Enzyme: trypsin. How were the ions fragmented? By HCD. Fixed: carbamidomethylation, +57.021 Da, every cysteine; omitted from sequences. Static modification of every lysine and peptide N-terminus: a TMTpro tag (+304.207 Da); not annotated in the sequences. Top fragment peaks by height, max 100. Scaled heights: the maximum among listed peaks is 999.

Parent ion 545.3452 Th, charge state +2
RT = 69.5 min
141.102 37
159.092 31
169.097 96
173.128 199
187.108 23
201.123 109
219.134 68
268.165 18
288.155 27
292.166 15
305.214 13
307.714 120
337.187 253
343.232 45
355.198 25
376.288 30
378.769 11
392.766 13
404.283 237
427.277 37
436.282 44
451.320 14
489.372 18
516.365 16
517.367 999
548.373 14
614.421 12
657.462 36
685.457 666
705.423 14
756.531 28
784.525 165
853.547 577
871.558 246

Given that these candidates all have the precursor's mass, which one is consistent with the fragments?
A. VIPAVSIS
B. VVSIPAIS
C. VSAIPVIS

A fits best. Matching b and y ions: 7 for A, 3 for B and 3 for C.

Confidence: firm, 99%
Fragment ions: PA-CO internal = 141.102 | PA internal = 169.097 | VS internal = 187.108 | y2-H2O = 201.123 | y2 = 219.134 | PAV internal = 268.165 | y3-H2O = 288.155 | cleaved tag = 305.214 | PAVS internal = 355.198 | a1 = 376.288 | b1 = 404.283 | a2 = 489.372 | b2 = 517.367 | b3 = 614.421 | a4 = 657.462 | b4 = 685.457 | a5 = 756.531 | b5 = 784.525 | b6-H2O = 853.547 | b6 = 871.558